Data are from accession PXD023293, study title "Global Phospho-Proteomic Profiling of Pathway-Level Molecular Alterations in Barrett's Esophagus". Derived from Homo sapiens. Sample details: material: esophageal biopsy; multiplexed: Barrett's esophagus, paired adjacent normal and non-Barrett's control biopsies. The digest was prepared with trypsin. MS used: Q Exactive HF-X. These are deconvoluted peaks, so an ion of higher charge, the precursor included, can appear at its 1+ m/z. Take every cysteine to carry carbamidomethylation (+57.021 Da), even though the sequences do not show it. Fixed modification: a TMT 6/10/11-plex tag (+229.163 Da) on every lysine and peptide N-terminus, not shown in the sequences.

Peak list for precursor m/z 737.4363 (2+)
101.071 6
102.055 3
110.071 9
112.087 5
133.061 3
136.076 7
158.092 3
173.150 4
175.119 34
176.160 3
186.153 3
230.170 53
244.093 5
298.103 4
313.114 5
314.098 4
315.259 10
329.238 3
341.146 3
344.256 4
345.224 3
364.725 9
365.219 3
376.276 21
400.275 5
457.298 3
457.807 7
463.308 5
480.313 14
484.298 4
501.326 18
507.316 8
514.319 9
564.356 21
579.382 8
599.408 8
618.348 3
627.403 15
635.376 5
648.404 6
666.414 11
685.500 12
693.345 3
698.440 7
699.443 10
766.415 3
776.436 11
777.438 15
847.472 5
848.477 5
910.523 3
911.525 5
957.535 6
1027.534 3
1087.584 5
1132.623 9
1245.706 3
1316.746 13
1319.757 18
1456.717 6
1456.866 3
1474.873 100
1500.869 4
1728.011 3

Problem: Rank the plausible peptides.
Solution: LGGGLAPDTSK
Estimated confidence: confident, 99%
Alternative assignments: none

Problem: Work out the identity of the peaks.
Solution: 230.170 is whole tag; 315.259 is a_1; 376.276 is y_1; 400.275 is b_2; 457.298 is b_3; 463.308 is y_2; 514.319 is b_4; 564.356 is y_3; 599.408 is a_5; 627.403 is b_5; 698.440 is b_6; 776.436 is y_5; 847.472 is y_6; 848.477 is y_6 M+1; 910.523 is b_8

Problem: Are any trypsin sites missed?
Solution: No missed sites.